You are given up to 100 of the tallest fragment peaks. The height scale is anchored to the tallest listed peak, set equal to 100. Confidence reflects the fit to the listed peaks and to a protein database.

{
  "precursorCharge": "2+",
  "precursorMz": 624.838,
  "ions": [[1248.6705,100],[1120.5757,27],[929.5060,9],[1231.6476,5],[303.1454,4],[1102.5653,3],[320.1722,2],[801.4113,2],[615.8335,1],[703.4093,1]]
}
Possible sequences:
1) YRPETEAVRK	0.90
Molecular formula: C54H89N17O17 | Calculated mass: 1247.6622 Da | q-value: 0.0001 | Order not shown by the fragments: Y1-R2, P3-E4, T5-R9
Fragment assignments:
b2-NH3 303.1454
b2 320.1722
precursor-H2O 2+ 615.8335
y6 703.4093
y8 929.5060
b9 1102.5653
precursor 1248.6705

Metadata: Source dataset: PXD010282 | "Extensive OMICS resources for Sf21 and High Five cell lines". Organisms in this study: Spodoptera frugiperda and Trichoplusia ni. Sample conditions: strain: High Five; material: cells; extract: tryptic peptides, high pH reversed-phase prefractionated; method: MaxQuant Andromeda peak list, HCD FTMS. Digestion protease: trypsin. Fragment m/z values are singly charged equivalents where a charge could be assigned, and as recorded otherwise.